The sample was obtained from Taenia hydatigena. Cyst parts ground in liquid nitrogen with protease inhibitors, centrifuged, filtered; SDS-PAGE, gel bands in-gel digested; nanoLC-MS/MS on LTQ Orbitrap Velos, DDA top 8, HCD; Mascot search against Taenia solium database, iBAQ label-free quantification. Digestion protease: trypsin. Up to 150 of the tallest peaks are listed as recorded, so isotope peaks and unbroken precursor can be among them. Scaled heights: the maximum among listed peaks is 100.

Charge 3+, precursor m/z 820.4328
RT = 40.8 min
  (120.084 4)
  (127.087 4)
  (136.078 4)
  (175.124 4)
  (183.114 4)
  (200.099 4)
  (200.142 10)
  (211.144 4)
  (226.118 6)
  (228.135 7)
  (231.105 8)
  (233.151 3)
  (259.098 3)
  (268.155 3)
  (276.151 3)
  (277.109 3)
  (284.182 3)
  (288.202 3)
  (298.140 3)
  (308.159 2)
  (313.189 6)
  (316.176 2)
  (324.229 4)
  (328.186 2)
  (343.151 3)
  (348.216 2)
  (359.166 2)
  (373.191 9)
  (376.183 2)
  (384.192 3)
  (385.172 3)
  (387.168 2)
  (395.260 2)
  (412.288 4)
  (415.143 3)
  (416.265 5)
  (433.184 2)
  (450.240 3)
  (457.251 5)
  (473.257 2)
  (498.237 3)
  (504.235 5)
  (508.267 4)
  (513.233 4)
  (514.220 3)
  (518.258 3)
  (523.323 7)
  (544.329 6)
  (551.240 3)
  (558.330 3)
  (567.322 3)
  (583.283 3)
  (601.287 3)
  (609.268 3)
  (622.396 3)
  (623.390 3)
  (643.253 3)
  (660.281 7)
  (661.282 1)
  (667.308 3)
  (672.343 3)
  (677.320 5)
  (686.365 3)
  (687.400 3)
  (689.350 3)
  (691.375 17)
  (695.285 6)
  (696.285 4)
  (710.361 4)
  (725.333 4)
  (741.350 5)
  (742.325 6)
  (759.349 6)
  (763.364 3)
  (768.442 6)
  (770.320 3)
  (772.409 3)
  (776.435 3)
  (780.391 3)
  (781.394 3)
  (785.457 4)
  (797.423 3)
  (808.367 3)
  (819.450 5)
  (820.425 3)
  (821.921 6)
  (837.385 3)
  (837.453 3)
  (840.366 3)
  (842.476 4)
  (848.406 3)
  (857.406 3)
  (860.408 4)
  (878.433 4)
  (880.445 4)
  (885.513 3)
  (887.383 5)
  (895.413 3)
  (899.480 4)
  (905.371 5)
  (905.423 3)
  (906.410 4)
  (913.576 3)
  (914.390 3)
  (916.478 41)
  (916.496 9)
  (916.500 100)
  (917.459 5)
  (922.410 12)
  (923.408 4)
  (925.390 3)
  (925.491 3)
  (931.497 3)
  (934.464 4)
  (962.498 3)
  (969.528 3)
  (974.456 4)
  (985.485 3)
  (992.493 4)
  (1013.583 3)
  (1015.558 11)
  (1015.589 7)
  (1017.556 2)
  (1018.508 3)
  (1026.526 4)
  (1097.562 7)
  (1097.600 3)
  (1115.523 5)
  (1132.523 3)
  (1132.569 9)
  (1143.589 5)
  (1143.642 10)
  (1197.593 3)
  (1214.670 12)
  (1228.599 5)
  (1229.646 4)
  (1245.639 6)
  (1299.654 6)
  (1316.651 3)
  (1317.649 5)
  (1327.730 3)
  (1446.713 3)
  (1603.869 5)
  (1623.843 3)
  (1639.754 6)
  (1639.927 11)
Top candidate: NLSSEEVYPILAQVPQFQQLR (very high)
PTMs: none; Chemical formula: C111H175N29O34; Theoretical neutral mass: 2458.2856 Da; Matched intensity: 44%; Cleavages seen: 13 of 20
Marked peaks: {"136.078": "Y immonium", "200.142": "a2+", "211.144": "int PI", "226.118": "int PQ", "228.135": "b2+", "288.202": "y2+", "298.140": "b3-NH3+", "313.189": "int LAQ", "324.229": "int PIL", "384.192": "b4-H2O+", "385.172": "b4-NH3+", "416.265": "y3+", "450.240": "y7-NH3++", "513.233": "b5-H2O+", "514.220": "b5-NH3+", "523.323": "int PILAQ", "544.329": "y4+", "622.396": "int PILAQV", "643.253": "b6-NH3+", "660.281": "b6+", "661.282": "b6+ isotope", "691.375": "y5+", "741.350": "b7-H2O+", "742.325": "b7-NH3+", "759.349": "b7+", "842.476": "y14-NH3++", "899.480": "y7-NH3+", "905.371": "b8-NH3+", "916.500": "y7+", "922.410": "b8+", "923.408": "b8+ isotope", "1015.558": "y8+", "1115.523": "b10-NH3+", "1132.569": "b10+", "1143.642": "y9+", "1214.670": "y10+", "1228.599": "b11-NH3+", "1245.639": "b11+", "1299.654": "b12-NH3+", "1316.651": "b12+", "1327.730": "y11+", "1623.843": "b15-NH3+"}